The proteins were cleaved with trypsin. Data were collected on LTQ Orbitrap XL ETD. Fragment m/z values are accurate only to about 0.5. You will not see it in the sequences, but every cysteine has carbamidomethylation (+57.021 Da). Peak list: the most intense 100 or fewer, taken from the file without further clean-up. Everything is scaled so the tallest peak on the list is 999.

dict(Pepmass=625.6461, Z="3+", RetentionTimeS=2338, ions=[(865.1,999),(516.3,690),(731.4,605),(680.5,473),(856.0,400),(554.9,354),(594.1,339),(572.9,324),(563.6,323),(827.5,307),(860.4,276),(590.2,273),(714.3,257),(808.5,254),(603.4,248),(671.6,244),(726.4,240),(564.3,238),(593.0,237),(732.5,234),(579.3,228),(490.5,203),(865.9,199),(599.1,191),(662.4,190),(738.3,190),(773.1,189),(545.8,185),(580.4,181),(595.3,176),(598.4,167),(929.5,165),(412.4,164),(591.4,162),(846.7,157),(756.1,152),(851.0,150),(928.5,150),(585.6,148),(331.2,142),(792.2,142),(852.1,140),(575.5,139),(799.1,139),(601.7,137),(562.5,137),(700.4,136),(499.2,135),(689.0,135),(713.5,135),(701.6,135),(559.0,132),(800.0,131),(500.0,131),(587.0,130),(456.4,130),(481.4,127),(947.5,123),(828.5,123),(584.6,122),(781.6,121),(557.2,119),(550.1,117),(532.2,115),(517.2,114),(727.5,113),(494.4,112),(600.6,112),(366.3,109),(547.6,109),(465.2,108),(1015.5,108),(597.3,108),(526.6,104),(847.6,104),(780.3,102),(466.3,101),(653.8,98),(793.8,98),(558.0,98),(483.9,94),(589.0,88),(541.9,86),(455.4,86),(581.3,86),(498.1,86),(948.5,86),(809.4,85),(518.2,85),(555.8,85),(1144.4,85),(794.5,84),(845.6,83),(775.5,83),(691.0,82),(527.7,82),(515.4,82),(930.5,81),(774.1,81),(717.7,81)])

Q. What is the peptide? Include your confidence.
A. AGAEHLFTTSEQSGQALK [firm]

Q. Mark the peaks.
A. y3 (331.2); y5 (516.3); y5 13C (517.2); b11²⁺ (572.9); y11²⁺ (575.5); b6 (579.3); y6 (603.4); b13²⁺ (680.5); b7 (726.4); b7 13C (727.5); y7 (731.4); y7 13C (732.5); b15²⁺ (773.1); b16²⁺ (808.5); b8 (827.5); b8 13C (828.5); b17-H2O²⁺ (856.0); y8 (860.4); b17²⁺ (865.1); b9 (928.5); y9 (947.5); y9 13C (948.5); b10 (1015.5)

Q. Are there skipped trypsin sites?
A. Count: 0.

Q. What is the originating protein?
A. Nucleoside phosphorylase (TCDM_03298, V5BP86), residues 313 to 330.

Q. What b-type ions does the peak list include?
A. b6, b7, b8, b9, b10, b11, b13, b15, b16 and b17.

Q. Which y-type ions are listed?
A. y3, y5, y6, y7, y8, y9 and y11.